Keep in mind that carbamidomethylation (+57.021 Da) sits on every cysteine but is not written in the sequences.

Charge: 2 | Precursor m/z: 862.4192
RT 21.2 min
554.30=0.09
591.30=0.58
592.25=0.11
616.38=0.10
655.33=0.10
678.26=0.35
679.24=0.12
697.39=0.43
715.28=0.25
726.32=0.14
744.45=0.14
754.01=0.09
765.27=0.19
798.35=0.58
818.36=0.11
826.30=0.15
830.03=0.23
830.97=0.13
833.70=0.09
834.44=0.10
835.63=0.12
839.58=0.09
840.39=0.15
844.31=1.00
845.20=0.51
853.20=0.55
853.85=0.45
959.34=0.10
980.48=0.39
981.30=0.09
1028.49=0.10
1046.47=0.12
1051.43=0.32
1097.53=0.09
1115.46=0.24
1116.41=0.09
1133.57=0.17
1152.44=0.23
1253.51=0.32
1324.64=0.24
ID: AQTVATTANTSSPMSTR
Confidence: 0.99
Modifications: none
Calculated monoisotopic mass: 1722.8207 Da
Error: +1.8 ppm
Intensity explained: 53%
Neutral mass: 1722.824 Da
Residues the ladder does not order: A1-V4, N9-T10, P13-R17
Marked peaks:
* 591.30 = y5
* 853.20 = prec-18^2+
* 980.48 = y9
* 678.26 = y6
* 1253.51 = y12
* 1051.43 = y10
* 1324.64 = y13
* 1115.46 = b12-18
* 1152.44 = y11
* 765.27 = y7
* 1133.57 = b12
* 840.39 = b9-18
* 744.45 = b8
* 726.32 = b8-18
* 679.24 = y6 iso1
* 1046.47 = b11
* 592.25 = y5 iso1
* 959.34 = b10
* 1028.49 = b11-18
* 655.33 = b7-18
* 554.30 = b6-18
* 1116.41 = b12-18 iso1
* 754.01 = y15-18^2+
* 981.30 = y9 iso1

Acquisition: Conditions of this sample: run type: standard; material: synthetic tryptic peptide pool. Instrument: Orbitrap Fusion ETD; fragmentation: CID. Fragment masses are of low resolution, good to about 0.5 m/z. Sample: chemically synthesised peptides.